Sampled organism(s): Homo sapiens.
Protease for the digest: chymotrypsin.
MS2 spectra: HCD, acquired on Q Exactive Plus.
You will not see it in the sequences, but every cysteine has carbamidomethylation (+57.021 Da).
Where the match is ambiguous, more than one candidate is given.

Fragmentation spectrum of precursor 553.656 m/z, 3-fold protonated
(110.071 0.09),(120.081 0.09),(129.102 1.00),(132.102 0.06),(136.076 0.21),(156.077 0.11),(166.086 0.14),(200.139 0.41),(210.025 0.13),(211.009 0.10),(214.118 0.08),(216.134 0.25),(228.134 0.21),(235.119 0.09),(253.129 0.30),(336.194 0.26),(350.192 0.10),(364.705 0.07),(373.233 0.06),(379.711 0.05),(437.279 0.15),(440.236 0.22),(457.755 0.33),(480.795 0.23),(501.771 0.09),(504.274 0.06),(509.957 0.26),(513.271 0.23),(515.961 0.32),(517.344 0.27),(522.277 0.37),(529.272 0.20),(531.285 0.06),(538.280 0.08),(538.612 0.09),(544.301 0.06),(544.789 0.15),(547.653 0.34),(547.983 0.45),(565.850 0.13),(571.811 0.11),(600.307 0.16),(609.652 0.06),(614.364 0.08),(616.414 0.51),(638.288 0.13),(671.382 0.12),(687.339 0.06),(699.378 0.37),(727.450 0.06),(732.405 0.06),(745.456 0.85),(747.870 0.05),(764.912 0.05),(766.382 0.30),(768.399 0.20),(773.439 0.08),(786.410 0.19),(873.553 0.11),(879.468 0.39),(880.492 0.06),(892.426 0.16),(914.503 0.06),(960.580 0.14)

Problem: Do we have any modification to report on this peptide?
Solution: Negative.

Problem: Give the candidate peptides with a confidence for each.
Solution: KREDAVSKEVTRKL, 99%

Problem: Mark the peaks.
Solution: 132.102 is y1, 200.139 is y3-NH3^2, 216.134 is int. SK, 350.192 is b6^2, 373.233 is y6^2, 437.279 is y7^2, 457.755 is b8^2, 480.795 is y8^2, 513.271 is b9-H2O^2, 517.344 is y4, 522.277 is b9^2, 529.272 is b4, 547.653 is prec-H2O^3, 547.983 is prec-NH3^3, 565.850 is y10^2, 571.811 is b10^2, 600.307 is b5, 616.414 is y5, 671.382 is a6, 699.378 is b6, 727.450 is y6-H2O, 745.456 is y6, 768.399 is b7-H2O, 786.410 is b7, 873.553 is y7, 914.503 is b8, 960.580 is y8

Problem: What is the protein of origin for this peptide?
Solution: Translocon-associated protein subunit gamma (SSR3, Q9UNL2), residues 91 to 104.

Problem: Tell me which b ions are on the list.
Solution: b4, b5, b6, b7, b8, b9 and b10.